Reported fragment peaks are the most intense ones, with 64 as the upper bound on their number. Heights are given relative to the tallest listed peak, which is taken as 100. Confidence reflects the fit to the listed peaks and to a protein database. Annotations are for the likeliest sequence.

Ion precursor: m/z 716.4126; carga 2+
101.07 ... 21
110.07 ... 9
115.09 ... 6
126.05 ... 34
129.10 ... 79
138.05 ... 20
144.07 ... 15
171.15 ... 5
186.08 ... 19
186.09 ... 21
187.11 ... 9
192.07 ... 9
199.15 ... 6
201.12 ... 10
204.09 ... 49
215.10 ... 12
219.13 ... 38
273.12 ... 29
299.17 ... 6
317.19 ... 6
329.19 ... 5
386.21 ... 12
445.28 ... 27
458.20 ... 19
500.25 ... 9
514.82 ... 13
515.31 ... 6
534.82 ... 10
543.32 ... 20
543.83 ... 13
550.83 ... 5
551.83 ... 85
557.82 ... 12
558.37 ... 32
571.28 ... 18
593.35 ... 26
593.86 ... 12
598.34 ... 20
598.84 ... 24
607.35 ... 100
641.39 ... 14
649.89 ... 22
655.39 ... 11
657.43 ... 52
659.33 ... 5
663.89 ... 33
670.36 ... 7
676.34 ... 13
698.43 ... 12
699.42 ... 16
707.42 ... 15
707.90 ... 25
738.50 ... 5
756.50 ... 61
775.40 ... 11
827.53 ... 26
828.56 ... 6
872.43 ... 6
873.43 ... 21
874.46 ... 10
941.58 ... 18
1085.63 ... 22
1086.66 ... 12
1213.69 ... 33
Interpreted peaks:
  607.35 b12 2+
  756.50 b7
  657.43 b6
  219.13 y2
  1213.69 b12
  663.89 b13 2+
  558.37 b5
  273.12 ANS internal
  445.28 b4
  827.53 b8
  707.90 parent-NH3 2+
  598.84 b12-NH3 2+
  1085.63 b11
  101.07 imm(Q)
  598.34 b12-H2O 2+
  543.32 b11 2+
  941.58 b9
  707.42 parent-H2O 2+
  514.82 b10 2+
  775.40 y8
  201.12 y2-H2O
  874.46 y9
  299.17 b3-H2O
  317.19 b3
  199.15 VV internal
  329.19 y3-H2O
  171.15 VV-CO internal
Peptide candidates:
1. TSKKIVVANSGQLS | secure, 99%
PTMs: none
Formula: C61H110N18O21
Matched intensity: 50%
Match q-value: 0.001
Stretches of unproven order: T1-K3

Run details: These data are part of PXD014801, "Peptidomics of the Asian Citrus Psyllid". Sample organism: Diaphorina citri. Data were acquired on peptides that had not been treated with a protease. The experiment used Orbitrap Fusion Lumos as its mass spectrometer.